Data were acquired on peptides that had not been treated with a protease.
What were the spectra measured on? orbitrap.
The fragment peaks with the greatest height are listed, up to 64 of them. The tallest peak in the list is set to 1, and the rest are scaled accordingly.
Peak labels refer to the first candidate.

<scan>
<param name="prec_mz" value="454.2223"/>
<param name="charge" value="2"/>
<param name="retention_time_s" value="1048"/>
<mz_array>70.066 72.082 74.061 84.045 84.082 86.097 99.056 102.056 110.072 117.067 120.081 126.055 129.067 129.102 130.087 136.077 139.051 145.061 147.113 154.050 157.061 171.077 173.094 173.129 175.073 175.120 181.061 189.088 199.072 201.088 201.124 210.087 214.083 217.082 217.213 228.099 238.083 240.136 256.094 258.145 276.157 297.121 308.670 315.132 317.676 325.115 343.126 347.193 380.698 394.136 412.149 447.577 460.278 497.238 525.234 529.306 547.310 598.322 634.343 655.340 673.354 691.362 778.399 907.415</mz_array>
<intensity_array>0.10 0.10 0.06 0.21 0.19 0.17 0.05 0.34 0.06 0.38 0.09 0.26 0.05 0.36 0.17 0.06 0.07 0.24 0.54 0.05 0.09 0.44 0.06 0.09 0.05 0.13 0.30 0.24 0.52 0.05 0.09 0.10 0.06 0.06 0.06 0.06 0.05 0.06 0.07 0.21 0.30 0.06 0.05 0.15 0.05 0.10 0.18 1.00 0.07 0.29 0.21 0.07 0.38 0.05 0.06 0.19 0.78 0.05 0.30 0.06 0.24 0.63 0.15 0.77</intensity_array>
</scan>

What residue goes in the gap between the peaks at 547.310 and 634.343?
The peaks are 87.033 apart, matching serine (S) with residue mass 87.032.

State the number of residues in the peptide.
The peptide has 9 residues.

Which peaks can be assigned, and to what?
84.045 = immonium E-H2O, 84.082 = immonium K-NH3, 86.097 = immonium L/I, 102.056 = a1, 117.067 = internal SG-CO, 129.102 = y1-H2O, 130.087 = y1-NH3, 145.061 = internal SG, 147.113 = y1, 157.061 = internal SS-H2O, 173.094 = internal AE-CO, 173.129 = internal SI-CO, 175.073 = internal SS, 189.088 = a2, 199.072 = b2-H2O, 201.088 = internal AE, 201.124 = internal SI, 217.082 = b2, 256.094 = b3-H2O, 258.145 = y2-H2O, 276.157 = y2, 308.670 = y6-H2O^2, 317.676 = y6^2, 343.126 = b4-H2O, 347.193 = y3, 380.698 = y8-H2O^2, 460.278 = y4, 547.310 = y5, 634.343 = y6, 673.354 = y7-H2O, 691.362 = y7, 778.399 = y8

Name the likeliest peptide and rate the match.
ESGSSIAEK
Probability correct: 0.99

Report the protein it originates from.
Mediator of RNA polymerase II transcription subunit 1 (MED1, Q15648), residues 1466 to 1474.

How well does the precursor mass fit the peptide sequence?
Theory gives m/z 454.2220; the error is then +0.7 ppm.